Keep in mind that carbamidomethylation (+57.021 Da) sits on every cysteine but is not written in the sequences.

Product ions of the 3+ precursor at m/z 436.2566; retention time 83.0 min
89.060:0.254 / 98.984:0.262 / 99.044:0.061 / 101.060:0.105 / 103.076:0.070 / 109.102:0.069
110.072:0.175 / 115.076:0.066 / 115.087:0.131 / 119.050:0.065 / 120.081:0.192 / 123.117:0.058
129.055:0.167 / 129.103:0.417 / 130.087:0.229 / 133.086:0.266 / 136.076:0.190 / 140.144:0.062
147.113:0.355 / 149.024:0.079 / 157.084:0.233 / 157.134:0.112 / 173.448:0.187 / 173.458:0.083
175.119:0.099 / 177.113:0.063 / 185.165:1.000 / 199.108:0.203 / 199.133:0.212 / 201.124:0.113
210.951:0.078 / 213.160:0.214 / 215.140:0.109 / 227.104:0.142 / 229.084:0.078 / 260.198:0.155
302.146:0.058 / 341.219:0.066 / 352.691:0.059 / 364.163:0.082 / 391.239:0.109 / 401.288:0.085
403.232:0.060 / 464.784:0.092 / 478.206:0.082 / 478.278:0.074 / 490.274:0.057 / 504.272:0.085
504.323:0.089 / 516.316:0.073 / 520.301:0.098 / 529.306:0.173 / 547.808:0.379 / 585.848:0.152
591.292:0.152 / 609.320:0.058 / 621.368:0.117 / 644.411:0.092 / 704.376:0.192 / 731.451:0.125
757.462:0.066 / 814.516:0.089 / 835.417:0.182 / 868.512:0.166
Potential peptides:
  VLPEHNLLMIK, 99%
Monoisotopic mass: 1305.7479 Da
Precursor error: +0.1 ppm
Backbone bonds with an ion: 8 of 10
Stretches of unproven order: P3-E4, N6-L7
Explained peaks: 147.113 is y1, 260.198 is y2, 391.239 is y3, 504.323 is y4, 731.451 is y6, 868.512 is y7, 547.808 is y9^2+, 403.232 is y10^3+, 213.160 is b2, 129.103 is y1-H2O, 130.087 is y1-NH3, 490.274 is y8-H2O^2+, 185.165 is a2, 341.219 is int(NLL), 364.163 is int(PEH), 478.206 is int(PEHN), 478.278 is int(HNLL), 591.292 is int(PEHNL), 704.376 is int(PEHNLL), 110.072 is imm(H)

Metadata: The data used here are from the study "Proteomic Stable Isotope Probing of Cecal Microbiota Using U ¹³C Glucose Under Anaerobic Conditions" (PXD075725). Conditions of this sample: organism: mouse cecal microbiota; treatment: 100% U-13C glucose labelling; medium: deoxygenated M9 medium with 0.3 g/L sodium thioglycolate; setting: anaerobic incubation. The proteins were cleaved with trypsin. MS/MS on Orbitrap Fusion Lumos, fragmentation by HCD.